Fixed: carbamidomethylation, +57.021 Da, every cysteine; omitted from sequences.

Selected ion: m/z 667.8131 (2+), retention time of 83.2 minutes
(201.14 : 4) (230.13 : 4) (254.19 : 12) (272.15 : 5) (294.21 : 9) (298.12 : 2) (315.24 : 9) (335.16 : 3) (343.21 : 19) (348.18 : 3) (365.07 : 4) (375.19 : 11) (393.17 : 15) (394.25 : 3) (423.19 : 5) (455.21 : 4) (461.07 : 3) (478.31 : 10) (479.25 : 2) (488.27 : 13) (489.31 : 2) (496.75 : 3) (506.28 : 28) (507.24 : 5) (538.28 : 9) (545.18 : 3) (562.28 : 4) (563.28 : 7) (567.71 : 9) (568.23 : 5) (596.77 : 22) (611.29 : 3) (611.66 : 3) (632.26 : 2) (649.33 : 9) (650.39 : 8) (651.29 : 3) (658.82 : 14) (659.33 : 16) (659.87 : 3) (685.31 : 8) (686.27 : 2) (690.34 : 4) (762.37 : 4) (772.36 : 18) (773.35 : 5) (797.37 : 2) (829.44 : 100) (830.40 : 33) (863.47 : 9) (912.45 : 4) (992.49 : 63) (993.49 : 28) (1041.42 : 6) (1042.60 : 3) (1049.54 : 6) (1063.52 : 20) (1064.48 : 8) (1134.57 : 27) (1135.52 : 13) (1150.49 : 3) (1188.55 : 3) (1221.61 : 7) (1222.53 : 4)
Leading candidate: ISAAYGSFDEFK
ID confidence: high
Molecular formula: C62H87N13O20
Calculated monoisotopic mass: 1333.6190 Da
Matched intensity: 79%
Bond coverage: 11 of 11
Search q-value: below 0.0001
Taxon: Prymnesium parvum
Neutral mass: 1333.612 Da
Stretches of unproven order: none
Fragment ions: 294.21 [y2]; 423.19 [y3]; 538.28 [y4]; 685.31 [y5]; 772.36 [y6]; 829.44 [y7]; 992.49 [y8]; 496.75 [y8^2]; 1063.52 [y9]; 1134.57 [y10]; 567.71 [y10^2]; 1221.61 [y11]; 611.29 [y11^2]; 201.14 [b2]; 272.15 [b3]; 343.21 [b4]; 506.28 [b5]; 563.28 [b6]; 650.39 [b7]; 797.37 [b8]; 912.45 [b9]; 1041.42 [b10]; 1188.55 [b11]; 254.19 [b3-H2O]; 488.27 [b5-H2O]; 632.26 [b7-H2O]; 315.24 [a4]; 478.31 [a5]; 658.82 [parent-H2O^2]; 507.24 [b5 iso1]; 651.29 [b7 iso1]; 686.27 [y5 iso1]; 773.35 [y6 iso1]; 830.40 [y7 iso1]; 993.49 [y8 iso1]; 1042.60 [b10 iso1]; 1064.48 [y9 iso1]; 1135.52 [y10 iso1]; 1222.53 [y11 iso1]

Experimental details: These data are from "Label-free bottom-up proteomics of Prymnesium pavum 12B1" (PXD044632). The analysed material came from Prymnesium parvum. The sample: strain: 12B1; material: lyophilized cell pellet; extract: tryptic peptides (urea/SDS lysate). Enzyme used for proteolysis: trypsin. Fragmentation was carried out by CID, with Orbitrap Fusion as the instrument. Low-resolution MS/MS; allow 0.5 m/z on fragment masses.